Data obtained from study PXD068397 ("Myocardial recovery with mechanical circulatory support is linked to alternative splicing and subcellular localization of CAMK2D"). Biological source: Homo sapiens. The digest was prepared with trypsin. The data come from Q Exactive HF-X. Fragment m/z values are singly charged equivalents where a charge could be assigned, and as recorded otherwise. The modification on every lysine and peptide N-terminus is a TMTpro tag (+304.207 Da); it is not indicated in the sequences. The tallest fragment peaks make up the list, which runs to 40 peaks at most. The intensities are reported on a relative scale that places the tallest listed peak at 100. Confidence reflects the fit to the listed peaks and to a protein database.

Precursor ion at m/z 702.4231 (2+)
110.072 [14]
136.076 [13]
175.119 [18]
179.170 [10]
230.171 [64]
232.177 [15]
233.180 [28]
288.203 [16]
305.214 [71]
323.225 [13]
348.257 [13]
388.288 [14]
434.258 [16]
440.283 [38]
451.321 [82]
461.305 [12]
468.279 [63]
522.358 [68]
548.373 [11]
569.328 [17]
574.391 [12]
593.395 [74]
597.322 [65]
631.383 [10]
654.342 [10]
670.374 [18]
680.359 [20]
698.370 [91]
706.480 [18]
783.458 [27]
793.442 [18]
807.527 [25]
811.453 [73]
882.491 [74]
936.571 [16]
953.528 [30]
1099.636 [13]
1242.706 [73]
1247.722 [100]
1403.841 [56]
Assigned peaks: 136.076 [immonium Y], 305.214 [whole tag], 440.283 [a1], 451.321 [y1], 468.279 [b1], 522.358 [y2], 569.328 [a2], 593.395 [y3], 597.322 [b2], 670.374 [a3], 680.359 [b3-H2O], 698.370 [b3], 706.480 [y4], 783.458 [a4], 793.442 [b4-H2O], 807.527 [y5], 811.453 [b4], 882.491 [b5], 936.571 [y6], 953.528 [b6], 1403.841 [parent]
Suggested sequence: YETIAAK (secure)
PTMs: only the fixed ones | Formula: C52[13C]14H108N10[15N]4O18 | Error: -0.0 ppm | Intensity explained: 67% | Backbone bonds with an ion: 6 of 6 | Protein: Desmin (DES, P17661) | Protein's organism: Homo sapiens | Peptide ends: one end was not made by the enzyme | Order not shown by the fragments: none